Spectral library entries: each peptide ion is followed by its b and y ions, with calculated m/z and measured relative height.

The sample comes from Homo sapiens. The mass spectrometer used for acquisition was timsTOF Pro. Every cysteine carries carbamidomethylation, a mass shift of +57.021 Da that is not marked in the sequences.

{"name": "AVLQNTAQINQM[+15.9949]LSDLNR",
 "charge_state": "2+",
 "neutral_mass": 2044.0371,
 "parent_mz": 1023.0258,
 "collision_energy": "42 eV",
 "peaks": [[284.197, 47, "b3"], [289.162, 81, "y2"], [402.246, 100, "y3"], [412.255, 28, "b4"], [517.273, 58, "y4"], [526.298, 57, "b5"], [604.305, 33, "y5"], [627.346, 80, "b6"], [717.389, 45, "y6"], [826.442, 23, "b8"], [864.424, 46, "y7"], [939.526, 68, "b9"], [992.483, 44, "y8"], [1106.526, 12, "y9"], [1181.627, 39, "b11"], [1219.610, 25, "y10"], [1347.669, 34, "y11"], [1418.706, 21, "y12"]]}

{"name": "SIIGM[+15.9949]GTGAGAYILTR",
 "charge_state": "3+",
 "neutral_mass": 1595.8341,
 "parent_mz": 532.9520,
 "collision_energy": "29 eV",
 "peaks": [[276.167, 34, "y2"], [314.207, 7, "b3"], [389.251, 40, "y3"], [502.335, 66, "y4"], [511.785, 41, "y10^2"], [575.286, 14, "b6"], [665.398, 20, "y5"], [698.866, 7, "y14^2"], [733.355, 7, "b8"], [736.435, 13, "y6"], [793.457, 100, "y7"], [804.392, 7, "b9"], [861.413, 28, "b10"], [864.494, 38, "y8"], [921.515, 23, "y9"], [932.451, 37, "b11"], [1022.563, 6, "y10"], [1079.584, 24, "y11"], [1283.641, 19, "y13"]]}

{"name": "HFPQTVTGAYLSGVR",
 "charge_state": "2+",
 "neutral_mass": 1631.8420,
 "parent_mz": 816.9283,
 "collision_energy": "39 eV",
 "peaks": [[285.135, 100, "b2"], [531.325, 56, "y5"], [611.294, 14, "b5"], [694.388, 57, "y6"], [765.425, 63, "y7"], [822.447, 30, "y8"], [923.495, 26, "y9"], [939.468, 24, "b9"], [1022.563, 13, "y10"], [1123.611, 49, "y11"], [1251.669, 11, "y12"], [1348.722, 46, "y13"]]}

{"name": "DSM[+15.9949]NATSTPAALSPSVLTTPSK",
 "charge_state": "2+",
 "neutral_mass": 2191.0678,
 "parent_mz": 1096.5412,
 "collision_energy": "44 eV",
 "peaks": [[331.198, 56, "y3"], [432.245, 66, "y4"], [535.182, 73, "b5"], [636.229, 75, "b6"], [723.261, 18, "b7"], [824.309, 83, "b8"], [929.530, 100, "y9"], [1016.562, 20, "y10"]]}

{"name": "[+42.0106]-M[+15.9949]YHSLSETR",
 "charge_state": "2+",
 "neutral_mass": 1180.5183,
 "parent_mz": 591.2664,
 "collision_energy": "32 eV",
 "peaks": [[276.167, 100, "y2"], [490.175, 90, "b3"], [492.241, 77, "y4"], [577.208, 23, "b4"], [605.325, 11, "y5"], [690.292, 27, "b5"], [692.357, 76, "y6"], [829.416, 21, "y7"]]}

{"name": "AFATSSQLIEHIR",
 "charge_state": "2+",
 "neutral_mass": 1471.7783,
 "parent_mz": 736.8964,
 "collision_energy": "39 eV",
 "peaks": [[219.113, 27, "b2"], [288.203, 22, "y2"], [290.150, 69, "b3"], [391.198, 42, "b4"], [425.262, 47, "y3"], [478.230, 12, "b5"], [554.305, 100, "y4"], [565.262, 27, "b6"], [667.389, 89, "y5"], [693.320, 26, "b7"], [780.473, 27, "y6"], [806.404, 25, "b8"], [908.531, 40, "y7"], [995.563, 28, "y8"], [1048.531, 20, "b10"], [1082.595, 40, "y9"], [1183.643, 23, "y10"], [1185.590, 14, "b11"], [1254.680, 29, "y11"], [1298.674, 16, "b12"], [1401.749, 6, "y12"]]}

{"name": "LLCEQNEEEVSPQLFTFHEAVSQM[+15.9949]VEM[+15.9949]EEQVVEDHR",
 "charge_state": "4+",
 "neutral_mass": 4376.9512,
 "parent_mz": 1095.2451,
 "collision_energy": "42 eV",
 "peaks": [[312.178, 19, "y2"], [387.206, 52, "b3"], [427.205, 59, "y3"], [441.725, 46, "y7^2"], [516.249, 50, "b4"], [556.247, 22, "y4"], [644.285, 38, "y10^2"], [644.307, 49, "b5"], [655.316, 52, "y5"], [754.384, 41, "y6"], [758.341, 75, "y12^2"], [758.350, 42, "b6"], [882.443, 8, "y7"], [887.393, 100, "b7"], [1011.485, 38, "y8"], [1016.435, 48, "b8"], [1024.457, 31, "y17^2"], [1101.512, 56, "b18^2"], [1145.478, 9, "b9"], [1157.507, 48, "y19^2"], [1231.042, 66, "y20^2"], [1244.546, 18, "b10"], [1281.565, 45, "y21^2"], [1331.578, 43, "b11"], [1411.642, 8, "y23^2"], [1481.683, 39, "b25^2"], [1524.197, 35, "y25^2"], [1619.723, 20, "b27^2"]]}

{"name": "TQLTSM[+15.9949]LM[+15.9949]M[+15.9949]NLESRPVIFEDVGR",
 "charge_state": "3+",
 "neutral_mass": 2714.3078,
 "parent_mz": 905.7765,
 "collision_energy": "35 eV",
 "peaks": [[230.114, 100, "b2"], [331.209, 74, "y3"], [343.198, 34, "b3"], [444.245, 16, "b4"], [531.277, 48, "b5"], [575.278, 33, "y5"], [594.330, 45, "y10^2"], [637.846, 39, "y11^2"], [678.313, 37, "b6"], [702.367, 51, "y12^2"], [722.347, 49, "y6"], [815.931, 24, "y14^2"], [835.431, 53, "y7"], [889.449, 26, "y15^2"], [938.432, 16, "b8"], [962.966, 14, "y16^2"], [1019.508, 32, "y17^2"], [1031.552, 8, "y9"], [1093.026, 41, "y18^2"], [1136.542, 18, "y19^2"], [1187.066, 74, "y20^2"], [1243.608, 26, "y21^2"]]}

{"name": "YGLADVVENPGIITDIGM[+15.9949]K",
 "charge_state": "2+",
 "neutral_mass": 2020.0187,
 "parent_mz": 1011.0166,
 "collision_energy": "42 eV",
 "peaks": [[221.092, 53, "b2"], [334.176, 33, "b3"], [351.170, 40, "y3"], [405.213, 30, "b4"], [464.254, 48, "y4"], [520.240, 99, "b5"], [579.281, 30, "y5"], [619.309, 49, "b6"], [680.328, 100, "y6"], [718.377, 33, "b7"], [793.412, 26, "y7"], [847.420, 33, "b8"], [906.496, 8, "y8"], [961.463, 58, "b9"], [963.518, 6, "y9"], [1058.515, 31, "b10"], [1060.571, 46, "y10"], [1115.537, 33, "b11"], [1174.614, 6, "y11"], [1228.621, 42, "b12"], [1303.656, 42, "y12"], [1341.705, 6, "b13"], [1402.725, 22, "y13"], [1501.793, 12, "y14"]]}